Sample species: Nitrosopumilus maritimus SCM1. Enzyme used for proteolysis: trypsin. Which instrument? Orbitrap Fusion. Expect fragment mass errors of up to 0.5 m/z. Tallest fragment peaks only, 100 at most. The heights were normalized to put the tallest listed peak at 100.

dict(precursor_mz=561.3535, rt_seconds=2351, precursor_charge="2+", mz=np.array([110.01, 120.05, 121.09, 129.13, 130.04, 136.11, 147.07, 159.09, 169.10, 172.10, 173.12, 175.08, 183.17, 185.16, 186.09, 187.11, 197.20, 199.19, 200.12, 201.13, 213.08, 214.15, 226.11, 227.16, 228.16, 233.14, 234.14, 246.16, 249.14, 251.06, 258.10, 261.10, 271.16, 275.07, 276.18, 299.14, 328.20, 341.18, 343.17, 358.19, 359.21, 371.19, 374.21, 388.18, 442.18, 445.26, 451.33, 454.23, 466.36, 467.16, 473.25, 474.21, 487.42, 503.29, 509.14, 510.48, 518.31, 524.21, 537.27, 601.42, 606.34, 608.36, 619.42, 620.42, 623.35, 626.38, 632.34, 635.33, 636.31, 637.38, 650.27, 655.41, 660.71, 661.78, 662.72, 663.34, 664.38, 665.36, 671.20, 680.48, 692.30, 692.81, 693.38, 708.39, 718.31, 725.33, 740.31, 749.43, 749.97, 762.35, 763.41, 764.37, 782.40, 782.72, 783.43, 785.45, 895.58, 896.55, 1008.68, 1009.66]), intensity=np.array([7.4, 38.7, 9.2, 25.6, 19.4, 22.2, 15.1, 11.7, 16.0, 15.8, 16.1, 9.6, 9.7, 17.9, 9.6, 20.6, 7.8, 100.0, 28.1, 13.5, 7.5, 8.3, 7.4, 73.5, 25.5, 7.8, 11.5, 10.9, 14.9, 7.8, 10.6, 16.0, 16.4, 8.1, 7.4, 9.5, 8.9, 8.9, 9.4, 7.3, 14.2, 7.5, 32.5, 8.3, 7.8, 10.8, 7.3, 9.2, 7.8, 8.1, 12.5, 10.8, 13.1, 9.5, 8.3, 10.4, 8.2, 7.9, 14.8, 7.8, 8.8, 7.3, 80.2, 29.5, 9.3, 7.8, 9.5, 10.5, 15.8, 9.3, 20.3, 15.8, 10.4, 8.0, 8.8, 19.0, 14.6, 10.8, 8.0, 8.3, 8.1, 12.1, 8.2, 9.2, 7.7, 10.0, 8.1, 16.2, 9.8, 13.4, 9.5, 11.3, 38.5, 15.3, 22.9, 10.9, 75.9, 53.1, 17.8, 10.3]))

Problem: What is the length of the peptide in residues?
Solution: Its length is 9 residues.

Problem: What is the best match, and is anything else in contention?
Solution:
  ILLYPYLVK (high, 99%)

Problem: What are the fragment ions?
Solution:
y1-H2O: 129.13
Imm-Y: 136.11
y1: 147.07
a2: 199.19
b2: 227.16
y2: 246.16
y3: 359.21
b4: 503.29
y5-H2O: 601.42
y5: 619.42
y5 iso1: 620.42
y6: 782.40
y7: 895.58
y7 iso1: 896.55
y8: 1008.68
y8 iso1: 1009.66

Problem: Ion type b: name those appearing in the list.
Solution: b2 and b4.

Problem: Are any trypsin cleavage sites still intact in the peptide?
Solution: Missed sites: 0.

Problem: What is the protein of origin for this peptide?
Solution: Abortive phage infection protein C-terminal domain-containing protein (Nmar_1444, A9A3S8), residues 445 to 453.

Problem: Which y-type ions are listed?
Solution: y1, y2, y3, y5, y6, y7 and y8.